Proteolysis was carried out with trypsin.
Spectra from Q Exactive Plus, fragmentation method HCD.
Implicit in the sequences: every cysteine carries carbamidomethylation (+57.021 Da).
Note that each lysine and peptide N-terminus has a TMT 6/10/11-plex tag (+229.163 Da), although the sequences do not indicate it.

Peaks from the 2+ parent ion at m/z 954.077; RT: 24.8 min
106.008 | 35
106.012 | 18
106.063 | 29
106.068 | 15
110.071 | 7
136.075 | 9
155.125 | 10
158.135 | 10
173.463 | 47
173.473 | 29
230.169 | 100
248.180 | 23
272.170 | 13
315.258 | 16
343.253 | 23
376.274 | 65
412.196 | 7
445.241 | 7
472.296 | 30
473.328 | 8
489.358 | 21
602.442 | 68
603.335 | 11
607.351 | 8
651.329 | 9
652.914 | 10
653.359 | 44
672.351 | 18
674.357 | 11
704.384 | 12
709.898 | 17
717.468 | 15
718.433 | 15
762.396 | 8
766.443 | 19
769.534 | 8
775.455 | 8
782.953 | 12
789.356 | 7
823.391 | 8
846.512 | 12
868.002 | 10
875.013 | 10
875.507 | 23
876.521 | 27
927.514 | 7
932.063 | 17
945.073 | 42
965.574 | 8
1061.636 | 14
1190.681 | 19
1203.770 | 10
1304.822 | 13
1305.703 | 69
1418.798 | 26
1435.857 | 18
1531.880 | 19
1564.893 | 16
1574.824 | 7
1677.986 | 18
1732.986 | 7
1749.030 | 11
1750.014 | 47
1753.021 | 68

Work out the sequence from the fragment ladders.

The neutral mass is 1906.139 Da for the 2+ precursor at m/z 954.077.

y ladder from the C-terminus, baseline water + proton = 19.018:
y1 376.274: +357.256 = K(+229.16)
y2 489.358: +113.084 = L/I
y3 602.442: +113.084 = L/I
y4 717.468: +115.026 = D
y5 846.512: +129.044 = E
y6 1203.770: +357.258 = K(+229.16)
y7 1304.822: +101.052 = T
y8 1435.857: +131.035 = M
y9 1564.893: +129.036 = E
Gap between the last y ion and the whole peptide (MH+): 342.25 = L/I with the terminal +229.16

From the N-terminus, the b series, with one proton (1.007) as its origin:
b1 343.253: +342.246 = L/I with the terminal +229.16
b2 472.296: +129.043 = E
b3 603.335: +131.039 = M
b4 704.384: +101.049 = T
b5 1061.636: +357.252 = K(+229.16)
b6 1190.681: +129.045 = E
b7 1305.703: +115.022 = D
b8 1418.798: +113.095 = L/I
b9 1531.880: +113.082 = L/I
Delta (MH+ - H2O - last b): 357.26 = K(+229.16)

Matched to LEMTKEDLLK, 1906.142 Da calc. The masses do not tell L from I, so that choice is not read from the ladders.

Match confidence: 99%
Interpreted peaks: 230.169: cleaved tag, 315.258: a1, 343.253: b1, 376.274: y1, 472.296: b2, 489.358: y2, 602.442: y3, 603.335: b3, 652.914: y7++, 653.359: b7++, 704.384: b4, 709.898: b8++, 717.468: y4, 718.433: y8++, 766.443: b9++, 782.953: y9++, 846.512: y5, 945.073: prec-H2O++, 1061.636: b5, 1190.681: b6, 1203.770: y6, 1304.822: y7, 1305.703: b7, 1418.798: b8, 1435.857: y8, 1531.880: b9, 1564.893: y9